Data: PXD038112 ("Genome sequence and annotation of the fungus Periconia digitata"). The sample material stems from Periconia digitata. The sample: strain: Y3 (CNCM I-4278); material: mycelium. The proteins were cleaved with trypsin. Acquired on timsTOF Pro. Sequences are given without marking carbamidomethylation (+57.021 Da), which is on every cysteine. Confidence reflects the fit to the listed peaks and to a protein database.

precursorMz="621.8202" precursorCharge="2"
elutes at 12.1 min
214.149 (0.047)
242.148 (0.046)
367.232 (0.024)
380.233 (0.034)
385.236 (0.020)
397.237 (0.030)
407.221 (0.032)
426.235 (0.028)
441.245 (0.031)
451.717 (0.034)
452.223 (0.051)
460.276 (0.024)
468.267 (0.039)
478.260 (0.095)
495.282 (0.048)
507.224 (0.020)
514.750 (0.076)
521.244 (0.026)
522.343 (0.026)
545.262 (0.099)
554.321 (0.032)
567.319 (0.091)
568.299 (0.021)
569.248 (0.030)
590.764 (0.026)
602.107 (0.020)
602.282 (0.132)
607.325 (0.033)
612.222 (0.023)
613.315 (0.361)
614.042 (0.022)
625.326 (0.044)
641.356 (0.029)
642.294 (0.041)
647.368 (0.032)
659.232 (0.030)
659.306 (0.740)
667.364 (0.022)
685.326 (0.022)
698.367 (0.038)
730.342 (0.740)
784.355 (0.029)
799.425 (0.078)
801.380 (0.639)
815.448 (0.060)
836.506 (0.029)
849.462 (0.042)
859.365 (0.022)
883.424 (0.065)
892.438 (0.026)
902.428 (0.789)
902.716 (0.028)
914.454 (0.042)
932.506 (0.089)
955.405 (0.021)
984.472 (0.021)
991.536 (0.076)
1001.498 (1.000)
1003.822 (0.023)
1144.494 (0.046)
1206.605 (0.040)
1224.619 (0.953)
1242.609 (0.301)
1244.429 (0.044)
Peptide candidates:
#1 QIVTAAGGPDSAR - almost certain, 99%
Calculated monoisotopic mass: 1241.6364 Da | Precursor mass error: -8.5 ppm | Explained intensity: 55% | Source protein: K Homology domain-containing protein (PDIGIT_LOCUS5230, A0A9W4XKT4) | Location: 991-1003 | Protein's organism: Periconia digitata | Residues the ladder does not order: Q1-I2, P9-R13
Ion assignments:
- 242.148: b2
- 451.717: y10(2+)
- 545.262: y5
- 602.282: y6
- 641.356: b7
- 659.306: y7
- 730.342: y8
- 784.355: y9-17
- 801.380: y9
- 892.438: b10-18
- 902.428: y10
- 984.472: y11-17
- 1001.498: y11